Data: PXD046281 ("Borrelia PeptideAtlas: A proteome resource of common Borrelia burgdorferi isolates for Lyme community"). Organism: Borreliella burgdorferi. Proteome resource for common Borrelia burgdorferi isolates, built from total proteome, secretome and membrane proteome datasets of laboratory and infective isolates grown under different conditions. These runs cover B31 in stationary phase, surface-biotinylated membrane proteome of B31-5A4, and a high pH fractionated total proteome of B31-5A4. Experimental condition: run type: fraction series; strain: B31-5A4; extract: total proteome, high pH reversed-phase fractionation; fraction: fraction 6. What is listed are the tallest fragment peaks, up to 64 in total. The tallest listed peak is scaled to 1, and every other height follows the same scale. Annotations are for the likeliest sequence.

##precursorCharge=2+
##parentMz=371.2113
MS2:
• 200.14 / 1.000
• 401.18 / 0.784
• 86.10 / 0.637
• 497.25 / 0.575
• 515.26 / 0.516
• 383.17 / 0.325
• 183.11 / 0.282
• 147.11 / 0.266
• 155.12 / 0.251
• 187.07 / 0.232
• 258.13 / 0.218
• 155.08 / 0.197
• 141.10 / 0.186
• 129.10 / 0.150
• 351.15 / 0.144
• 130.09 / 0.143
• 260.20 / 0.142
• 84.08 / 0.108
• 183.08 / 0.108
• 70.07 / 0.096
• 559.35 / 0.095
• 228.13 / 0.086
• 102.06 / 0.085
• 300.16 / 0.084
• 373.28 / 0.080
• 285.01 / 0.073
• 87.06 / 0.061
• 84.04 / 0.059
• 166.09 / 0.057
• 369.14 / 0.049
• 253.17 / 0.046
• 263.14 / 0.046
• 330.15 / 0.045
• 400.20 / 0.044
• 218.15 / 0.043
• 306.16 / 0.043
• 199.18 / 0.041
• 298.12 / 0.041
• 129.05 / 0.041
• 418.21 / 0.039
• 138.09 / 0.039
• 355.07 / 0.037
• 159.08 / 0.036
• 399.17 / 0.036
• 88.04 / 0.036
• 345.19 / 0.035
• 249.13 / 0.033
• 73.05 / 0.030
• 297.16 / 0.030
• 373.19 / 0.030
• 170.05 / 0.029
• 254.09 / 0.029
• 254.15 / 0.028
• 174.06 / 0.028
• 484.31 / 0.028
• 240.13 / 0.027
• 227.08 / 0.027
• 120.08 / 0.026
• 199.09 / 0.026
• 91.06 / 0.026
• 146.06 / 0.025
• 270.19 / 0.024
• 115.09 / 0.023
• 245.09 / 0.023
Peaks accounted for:
84.04 → a1
84.08 → imm K-17
86.10 → imm L/I
102.06 → imm E
129.10 → y1-18
130.09 → y1-17
147.11 → y1
155.08 → a2
183.08 → b2
260.20 → y2
300.16 → int(GEL)
369.14 → b4
373.28 → y3
484.31 → y4-18
559.35 → y5
Assignment: [Glu->pyro-Glu]-EAGELLK (99%)
Mods: cyclisation to pyroglutamate on the N-terminus
Bonds covered: 4 of 6
Order not fixed by the main ion series: E1-A2, G3-E4